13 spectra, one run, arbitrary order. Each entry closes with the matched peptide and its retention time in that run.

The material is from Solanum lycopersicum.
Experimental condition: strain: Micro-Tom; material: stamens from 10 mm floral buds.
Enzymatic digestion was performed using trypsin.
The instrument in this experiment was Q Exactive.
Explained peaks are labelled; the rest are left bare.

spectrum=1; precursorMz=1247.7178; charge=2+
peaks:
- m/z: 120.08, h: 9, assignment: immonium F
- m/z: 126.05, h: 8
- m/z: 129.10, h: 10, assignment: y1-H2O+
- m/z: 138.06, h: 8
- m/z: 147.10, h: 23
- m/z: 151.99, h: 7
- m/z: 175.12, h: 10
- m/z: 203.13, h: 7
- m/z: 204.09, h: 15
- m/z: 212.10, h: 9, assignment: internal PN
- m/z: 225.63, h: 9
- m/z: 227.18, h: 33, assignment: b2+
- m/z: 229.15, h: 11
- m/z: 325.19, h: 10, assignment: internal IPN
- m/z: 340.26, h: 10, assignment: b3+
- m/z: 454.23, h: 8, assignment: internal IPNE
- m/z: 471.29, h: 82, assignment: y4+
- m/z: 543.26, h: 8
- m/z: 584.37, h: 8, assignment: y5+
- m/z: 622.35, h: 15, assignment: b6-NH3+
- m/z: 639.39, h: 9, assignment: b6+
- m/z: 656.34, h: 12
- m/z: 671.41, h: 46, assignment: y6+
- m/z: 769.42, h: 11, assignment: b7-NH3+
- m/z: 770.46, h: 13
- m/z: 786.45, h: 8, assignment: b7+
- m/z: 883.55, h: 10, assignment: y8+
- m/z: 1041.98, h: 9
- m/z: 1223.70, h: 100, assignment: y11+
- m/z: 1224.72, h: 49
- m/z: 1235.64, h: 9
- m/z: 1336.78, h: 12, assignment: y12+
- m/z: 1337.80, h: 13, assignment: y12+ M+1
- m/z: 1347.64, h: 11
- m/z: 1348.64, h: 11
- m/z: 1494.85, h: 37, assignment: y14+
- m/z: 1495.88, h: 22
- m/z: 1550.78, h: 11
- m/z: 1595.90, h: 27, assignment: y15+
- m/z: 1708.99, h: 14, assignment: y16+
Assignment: LILANNFLTGTIPNELVSLPNLK [0.99]
RT: 113.1 min

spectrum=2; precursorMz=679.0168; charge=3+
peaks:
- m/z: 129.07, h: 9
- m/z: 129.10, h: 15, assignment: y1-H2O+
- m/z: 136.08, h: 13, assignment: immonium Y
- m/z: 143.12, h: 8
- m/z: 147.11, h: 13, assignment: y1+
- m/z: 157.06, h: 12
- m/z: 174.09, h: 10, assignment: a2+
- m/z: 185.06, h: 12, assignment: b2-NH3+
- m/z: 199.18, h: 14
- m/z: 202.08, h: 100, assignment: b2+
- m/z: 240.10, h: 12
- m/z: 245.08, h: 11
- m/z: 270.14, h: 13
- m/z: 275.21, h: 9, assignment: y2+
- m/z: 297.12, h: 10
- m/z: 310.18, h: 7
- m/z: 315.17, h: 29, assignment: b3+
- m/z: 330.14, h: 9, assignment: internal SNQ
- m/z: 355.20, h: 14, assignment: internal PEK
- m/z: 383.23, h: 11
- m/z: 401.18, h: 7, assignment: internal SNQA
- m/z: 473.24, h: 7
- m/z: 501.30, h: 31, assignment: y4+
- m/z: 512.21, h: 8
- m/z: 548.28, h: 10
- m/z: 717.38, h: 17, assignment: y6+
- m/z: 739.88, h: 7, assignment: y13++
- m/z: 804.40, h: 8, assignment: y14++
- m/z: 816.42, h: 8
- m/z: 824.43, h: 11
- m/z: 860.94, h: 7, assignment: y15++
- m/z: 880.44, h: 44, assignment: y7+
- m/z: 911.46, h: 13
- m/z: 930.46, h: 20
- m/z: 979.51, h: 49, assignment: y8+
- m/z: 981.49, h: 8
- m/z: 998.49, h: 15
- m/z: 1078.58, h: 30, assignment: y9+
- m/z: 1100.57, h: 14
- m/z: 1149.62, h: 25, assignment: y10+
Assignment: SNLLESNQAVVYSEPEKK [0.99]
RT: 53.3 min

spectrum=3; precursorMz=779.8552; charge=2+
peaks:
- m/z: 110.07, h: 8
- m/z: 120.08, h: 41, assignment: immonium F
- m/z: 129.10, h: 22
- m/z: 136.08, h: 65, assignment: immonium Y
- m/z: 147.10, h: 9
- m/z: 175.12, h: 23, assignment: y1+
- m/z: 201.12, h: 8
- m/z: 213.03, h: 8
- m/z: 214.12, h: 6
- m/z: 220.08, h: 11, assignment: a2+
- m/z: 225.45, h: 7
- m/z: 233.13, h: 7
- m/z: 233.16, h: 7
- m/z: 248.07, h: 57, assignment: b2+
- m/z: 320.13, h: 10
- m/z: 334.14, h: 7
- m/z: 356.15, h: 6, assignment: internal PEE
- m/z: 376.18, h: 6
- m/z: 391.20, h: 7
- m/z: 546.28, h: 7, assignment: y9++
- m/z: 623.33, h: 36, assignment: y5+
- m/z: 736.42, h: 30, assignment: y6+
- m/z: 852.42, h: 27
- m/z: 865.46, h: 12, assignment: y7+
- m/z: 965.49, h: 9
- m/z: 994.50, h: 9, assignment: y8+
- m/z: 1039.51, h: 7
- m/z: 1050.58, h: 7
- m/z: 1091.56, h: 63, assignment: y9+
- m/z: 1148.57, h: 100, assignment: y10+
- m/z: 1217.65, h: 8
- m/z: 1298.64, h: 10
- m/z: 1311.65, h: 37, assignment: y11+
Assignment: SC(cam)YGPEEIGMFLR [0.99]
RT: 86.4 min

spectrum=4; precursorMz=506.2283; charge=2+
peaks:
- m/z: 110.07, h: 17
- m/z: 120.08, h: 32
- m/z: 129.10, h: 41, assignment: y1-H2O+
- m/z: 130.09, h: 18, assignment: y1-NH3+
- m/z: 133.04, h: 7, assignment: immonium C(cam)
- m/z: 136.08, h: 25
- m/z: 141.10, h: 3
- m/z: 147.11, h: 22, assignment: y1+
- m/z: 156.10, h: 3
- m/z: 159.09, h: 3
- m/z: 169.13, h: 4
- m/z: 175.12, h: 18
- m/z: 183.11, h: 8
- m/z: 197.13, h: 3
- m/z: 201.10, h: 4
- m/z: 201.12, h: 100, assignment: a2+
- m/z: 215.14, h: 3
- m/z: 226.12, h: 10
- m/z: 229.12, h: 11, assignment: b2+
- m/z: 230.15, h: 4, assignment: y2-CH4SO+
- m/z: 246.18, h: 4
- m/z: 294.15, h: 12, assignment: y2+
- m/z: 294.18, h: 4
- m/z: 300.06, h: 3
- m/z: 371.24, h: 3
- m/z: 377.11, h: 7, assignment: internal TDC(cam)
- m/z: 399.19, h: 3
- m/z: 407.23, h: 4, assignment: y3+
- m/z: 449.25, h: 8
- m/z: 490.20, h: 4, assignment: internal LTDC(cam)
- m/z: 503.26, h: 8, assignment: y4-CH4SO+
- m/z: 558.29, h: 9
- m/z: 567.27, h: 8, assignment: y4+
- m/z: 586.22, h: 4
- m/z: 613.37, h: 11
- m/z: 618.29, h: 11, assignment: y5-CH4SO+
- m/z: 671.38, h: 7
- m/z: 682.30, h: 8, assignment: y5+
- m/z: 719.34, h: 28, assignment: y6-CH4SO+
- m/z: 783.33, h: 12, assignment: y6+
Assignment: DLTDC(cam)LM(ox)K [0.99]
RT: 44.3 min

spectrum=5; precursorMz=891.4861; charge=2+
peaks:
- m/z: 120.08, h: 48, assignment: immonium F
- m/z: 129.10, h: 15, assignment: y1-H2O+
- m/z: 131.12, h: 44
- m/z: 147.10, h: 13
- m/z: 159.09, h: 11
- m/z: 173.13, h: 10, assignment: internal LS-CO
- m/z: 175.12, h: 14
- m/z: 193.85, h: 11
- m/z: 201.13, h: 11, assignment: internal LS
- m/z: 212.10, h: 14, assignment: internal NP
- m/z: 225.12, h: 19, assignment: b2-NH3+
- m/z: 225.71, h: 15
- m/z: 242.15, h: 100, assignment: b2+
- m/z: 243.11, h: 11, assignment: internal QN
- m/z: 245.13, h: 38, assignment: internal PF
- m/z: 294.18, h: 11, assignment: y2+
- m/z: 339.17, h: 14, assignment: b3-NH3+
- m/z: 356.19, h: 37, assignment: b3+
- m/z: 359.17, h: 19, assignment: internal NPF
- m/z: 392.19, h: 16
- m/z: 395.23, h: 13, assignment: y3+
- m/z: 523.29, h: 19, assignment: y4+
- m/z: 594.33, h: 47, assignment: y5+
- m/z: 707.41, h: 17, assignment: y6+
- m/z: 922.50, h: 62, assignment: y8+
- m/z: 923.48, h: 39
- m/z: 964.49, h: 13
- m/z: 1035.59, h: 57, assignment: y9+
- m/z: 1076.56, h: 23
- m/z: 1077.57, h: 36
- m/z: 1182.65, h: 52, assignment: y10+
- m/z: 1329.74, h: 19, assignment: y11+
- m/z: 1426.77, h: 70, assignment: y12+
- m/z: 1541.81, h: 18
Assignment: LQNPFFLSQIAQTFK [0.99]
RT: 104.8 min

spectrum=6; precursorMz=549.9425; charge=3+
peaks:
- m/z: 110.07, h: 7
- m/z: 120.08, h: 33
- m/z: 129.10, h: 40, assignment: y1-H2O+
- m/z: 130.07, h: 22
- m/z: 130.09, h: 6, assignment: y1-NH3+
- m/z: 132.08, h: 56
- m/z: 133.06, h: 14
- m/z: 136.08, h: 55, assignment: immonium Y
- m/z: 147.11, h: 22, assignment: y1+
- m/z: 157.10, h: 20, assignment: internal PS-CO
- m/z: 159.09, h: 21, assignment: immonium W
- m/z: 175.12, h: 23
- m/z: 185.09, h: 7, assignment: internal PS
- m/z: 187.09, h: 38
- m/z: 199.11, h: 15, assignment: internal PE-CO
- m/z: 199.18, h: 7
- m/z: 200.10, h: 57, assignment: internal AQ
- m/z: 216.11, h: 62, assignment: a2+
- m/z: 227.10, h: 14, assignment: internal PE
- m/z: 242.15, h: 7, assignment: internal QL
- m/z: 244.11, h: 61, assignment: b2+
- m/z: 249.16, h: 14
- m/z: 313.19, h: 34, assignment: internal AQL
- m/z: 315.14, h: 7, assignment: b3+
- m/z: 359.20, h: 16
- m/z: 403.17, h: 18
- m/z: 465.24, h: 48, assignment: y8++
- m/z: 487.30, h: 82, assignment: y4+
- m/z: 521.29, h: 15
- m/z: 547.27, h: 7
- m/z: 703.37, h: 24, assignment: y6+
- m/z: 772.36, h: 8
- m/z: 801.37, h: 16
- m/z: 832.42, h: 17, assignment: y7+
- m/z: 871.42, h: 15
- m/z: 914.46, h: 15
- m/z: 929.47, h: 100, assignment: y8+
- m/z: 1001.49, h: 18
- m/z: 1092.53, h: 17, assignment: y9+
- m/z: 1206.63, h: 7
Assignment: GWAQLYPETDPSRK [0.99]
RT: 58.2 min

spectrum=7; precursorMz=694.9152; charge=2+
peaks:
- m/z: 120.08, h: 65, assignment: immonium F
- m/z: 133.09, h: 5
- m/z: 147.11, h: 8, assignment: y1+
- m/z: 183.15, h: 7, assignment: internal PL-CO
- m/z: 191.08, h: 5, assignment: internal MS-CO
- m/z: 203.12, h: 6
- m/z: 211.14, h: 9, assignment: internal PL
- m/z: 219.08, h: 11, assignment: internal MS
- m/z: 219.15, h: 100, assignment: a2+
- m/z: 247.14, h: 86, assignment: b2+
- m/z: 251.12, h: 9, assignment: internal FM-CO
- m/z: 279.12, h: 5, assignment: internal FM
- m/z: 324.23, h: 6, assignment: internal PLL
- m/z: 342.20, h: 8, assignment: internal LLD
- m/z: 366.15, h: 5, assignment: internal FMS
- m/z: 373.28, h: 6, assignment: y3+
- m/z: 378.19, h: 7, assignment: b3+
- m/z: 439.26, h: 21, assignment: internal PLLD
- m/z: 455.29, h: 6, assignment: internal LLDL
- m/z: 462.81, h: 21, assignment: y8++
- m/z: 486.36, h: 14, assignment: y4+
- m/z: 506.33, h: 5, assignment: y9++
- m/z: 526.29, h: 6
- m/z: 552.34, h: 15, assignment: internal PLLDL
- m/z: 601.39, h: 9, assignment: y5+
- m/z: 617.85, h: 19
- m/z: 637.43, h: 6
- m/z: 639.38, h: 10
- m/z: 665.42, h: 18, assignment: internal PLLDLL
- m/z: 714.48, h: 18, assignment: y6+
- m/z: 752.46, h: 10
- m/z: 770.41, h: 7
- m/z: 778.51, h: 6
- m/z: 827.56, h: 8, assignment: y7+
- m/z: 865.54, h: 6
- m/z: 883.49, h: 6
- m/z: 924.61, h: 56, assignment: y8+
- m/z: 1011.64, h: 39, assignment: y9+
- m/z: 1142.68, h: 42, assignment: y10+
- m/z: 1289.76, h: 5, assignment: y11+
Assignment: VFMSPLLDLLIK [0.99]
RT: 113.7 min

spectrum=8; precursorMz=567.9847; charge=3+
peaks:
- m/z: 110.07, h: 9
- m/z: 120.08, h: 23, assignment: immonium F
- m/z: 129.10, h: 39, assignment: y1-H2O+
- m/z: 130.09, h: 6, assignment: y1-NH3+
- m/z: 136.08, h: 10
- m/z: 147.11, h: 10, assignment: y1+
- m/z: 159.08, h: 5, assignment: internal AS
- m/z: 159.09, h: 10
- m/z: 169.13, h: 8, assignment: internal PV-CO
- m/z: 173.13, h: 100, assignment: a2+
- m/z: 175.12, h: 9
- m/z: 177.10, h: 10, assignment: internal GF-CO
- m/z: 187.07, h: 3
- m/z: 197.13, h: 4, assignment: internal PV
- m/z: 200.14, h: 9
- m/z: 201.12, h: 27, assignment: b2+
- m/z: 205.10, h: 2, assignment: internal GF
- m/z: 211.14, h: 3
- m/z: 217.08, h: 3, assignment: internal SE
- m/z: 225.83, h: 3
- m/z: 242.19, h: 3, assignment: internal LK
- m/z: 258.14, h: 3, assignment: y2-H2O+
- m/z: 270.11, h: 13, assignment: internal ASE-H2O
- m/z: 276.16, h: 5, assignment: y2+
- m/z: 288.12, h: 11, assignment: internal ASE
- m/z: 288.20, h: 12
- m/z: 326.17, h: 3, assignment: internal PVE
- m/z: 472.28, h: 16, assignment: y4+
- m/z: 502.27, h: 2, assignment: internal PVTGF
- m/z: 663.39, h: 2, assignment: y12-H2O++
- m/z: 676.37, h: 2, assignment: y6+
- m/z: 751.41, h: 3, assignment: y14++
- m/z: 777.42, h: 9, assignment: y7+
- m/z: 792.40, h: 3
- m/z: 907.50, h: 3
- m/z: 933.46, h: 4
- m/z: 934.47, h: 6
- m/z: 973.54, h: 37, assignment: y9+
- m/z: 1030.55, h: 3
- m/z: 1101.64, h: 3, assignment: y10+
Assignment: SLASELKPVTGFPVEK [0.99]
RT: 70.8 min

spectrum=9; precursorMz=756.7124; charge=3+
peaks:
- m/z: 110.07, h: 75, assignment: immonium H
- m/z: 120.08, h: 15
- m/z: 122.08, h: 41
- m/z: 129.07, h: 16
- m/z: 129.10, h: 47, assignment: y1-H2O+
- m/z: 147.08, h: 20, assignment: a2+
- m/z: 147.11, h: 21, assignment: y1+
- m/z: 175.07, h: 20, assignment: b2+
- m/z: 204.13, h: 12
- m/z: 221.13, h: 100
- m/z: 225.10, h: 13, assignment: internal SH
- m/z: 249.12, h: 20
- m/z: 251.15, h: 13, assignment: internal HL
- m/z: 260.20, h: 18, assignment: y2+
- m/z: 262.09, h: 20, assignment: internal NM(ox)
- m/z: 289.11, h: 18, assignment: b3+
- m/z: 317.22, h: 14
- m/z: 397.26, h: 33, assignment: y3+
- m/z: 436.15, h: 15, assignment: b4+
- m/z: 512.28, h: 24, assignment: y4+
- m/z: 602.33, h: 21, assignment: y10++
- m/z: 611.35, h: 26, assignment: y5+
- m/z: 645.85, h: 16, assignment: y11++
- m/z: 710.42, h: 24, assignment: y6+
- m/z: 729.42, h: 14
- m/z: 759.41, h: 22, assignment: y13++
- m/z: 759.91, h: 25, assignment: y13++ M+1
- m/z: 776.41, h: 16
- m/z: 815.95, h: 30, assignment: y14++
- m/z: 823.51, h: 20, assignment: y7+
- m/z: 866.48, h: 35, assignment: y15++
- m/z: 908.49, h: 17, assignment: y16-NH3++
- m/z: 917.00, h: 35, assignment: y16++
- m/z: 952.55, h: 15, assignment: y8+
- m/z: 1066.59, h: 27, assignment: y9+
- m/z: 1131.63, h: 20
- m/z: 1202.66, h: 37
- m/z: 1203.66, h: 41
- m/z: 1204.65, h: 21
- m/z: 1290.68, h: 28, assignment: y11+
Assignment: SSNM(ox)TTLNLSHNELVVDHLK [0.99]
RT: 60.8 min

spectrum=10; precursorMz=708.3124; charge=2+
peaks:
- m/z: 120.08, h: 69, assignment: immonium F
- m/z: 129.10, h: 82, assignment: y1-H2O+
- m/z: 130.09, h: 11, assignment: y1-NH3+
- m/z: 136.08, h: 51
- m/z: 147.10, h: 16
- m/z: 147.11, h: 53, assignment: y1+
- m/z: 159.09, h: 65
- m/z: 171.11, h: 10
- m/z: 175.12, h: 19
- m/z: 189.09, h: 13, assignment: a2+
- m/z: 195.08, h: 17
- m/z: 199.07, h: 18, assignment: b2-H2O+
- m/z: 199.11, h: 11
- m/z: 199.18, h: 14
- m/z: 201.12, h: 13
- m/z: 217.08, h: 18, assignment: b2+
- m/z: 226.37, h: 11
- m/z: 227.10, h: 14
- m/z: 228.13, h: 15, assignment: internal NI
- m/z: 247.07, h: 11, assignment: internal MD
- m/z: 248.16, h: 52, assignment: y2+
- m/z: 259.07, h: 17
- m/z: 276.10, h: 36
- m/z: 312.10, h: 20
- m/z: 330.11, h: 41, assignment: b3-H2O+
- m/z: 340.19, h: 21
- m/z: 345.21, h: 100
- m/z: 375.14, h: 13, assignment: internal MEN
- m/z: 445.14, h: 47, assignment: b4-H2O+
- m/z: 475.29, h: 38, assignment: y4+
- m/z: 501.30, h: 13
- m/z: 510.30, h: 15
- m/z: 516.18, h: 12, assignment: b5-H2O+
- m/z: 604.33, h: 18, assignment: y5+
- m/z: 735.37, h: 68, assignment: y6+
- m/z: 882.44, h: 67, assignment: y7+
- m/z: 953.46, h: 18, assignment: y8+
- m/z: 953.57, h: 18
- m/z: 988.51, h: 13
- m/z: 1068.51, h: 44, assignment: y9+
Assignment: ESMDAFMENITK [0.99]
RT: 77.0 min

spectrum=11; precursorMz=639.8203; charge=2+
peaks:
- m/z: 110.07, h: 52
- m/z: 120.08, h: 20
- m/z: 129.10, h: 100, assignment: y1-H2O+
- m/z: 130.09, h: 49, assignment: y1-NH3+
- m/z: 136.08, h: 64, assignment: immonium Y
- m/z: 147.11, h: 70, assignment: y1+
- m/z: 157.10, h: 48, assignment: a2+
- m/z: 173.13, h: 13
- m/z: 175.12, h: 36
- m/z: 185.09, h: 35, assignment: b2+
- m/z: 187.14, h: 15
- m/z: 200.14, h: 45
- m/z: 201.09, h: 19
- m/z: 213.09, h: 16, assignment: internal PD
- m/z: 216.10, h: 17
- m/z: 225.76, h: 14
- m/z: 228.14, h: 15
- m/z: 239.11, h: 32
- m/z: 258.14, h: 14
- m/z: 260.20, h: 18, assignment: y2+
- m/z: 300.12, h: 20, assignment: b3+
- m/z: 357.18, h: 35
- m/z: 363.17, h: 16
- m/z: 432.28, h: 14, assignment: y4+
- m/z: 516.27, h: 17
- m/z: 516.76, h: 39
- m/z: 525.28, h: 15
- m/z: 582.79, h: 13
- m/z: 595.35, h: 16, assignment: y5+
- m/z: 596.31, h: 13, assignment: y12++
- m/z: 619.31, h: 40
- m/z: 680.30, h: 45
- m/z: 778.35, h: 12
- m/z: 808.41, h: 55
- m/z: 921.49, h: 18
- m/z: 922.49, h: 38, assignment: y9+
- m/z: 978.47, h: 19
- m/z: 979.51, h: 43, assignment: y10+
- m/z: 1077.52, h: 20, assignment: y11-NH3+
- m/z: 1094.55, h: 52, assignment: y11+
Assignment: SPDGNGGVYTALK [0.99]
RT: 44.4 min

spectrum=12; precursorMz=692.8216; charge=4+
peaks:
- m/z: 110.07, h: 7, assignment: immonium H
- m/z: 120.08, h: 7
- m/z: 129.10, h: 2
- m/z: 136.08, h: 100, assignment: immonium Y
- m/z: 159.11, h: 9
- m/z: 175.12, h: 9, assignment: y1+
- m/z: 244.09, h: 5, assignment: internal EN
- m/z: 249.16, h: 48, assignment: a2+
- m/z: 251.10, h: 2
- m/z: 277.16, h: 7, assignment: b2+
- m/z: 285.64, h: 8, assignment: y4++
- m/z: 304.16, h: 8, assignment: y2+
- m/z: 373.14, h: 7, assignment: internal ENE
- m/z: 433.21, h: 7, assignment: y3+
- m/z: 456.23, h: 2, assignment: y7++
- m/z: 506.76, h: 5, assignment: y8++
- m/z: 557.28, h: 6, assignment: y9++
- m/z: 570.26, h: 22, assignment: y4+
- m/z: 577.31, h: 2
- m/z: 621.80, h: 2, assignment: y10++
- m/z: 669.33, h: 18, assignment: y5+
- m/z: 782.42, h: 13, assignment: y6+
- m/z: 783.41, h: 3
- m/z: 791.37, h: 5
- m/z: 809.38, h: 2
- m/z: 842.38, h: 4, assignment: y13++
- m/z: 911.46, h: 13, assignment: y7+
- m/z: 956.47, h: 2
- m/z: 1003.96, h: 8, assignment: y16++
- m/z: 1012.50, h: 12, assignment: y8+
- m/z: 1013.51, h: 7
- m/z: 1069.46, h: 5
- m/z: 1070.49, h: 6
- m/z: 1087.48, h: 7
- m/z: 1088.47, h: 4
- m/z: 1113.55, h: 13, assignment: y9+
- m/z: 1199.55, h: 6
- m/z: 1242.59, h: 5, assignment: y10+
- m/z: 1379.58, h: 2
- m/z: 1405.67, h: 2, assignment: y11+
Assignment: YIENEIHSVYDYETTELVHEER [0.99]
RT: 75.9 min

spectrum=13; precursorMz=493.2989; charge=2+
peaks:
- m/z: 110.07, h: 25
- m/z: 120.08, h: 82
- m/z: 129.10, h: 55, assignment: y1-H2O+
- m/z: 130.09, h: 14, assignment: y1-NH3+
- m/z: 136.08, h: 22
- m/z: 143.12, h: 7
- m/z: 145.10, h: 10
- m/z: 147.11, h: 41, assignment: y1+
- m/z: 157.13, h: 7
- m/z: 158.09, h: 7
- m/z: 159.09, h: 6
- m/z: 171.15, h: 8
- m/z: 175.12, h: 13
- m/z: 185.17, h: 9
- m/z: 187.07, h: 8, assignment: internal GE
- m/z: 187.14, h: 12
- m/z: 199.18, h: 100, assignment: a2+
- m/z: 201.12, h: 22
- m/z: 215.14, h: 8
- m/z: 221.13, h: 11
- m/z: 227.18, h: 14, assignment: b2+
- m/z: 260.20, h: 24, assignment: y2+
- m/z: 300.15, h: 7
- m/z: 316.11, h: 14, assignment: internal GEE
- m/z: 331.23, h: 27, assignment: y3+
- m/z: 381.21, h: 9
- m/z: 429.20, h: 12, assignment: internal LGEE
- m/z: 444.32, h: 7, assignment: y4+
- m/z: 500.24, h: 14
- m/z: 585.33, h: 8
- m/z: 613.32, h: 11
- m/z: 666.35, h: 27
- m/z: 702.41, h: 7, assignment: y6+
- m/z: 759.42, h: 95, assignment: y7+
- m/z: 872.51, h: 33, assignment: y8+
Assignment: ILGEEIALK [0.99]
RT: 61.7 min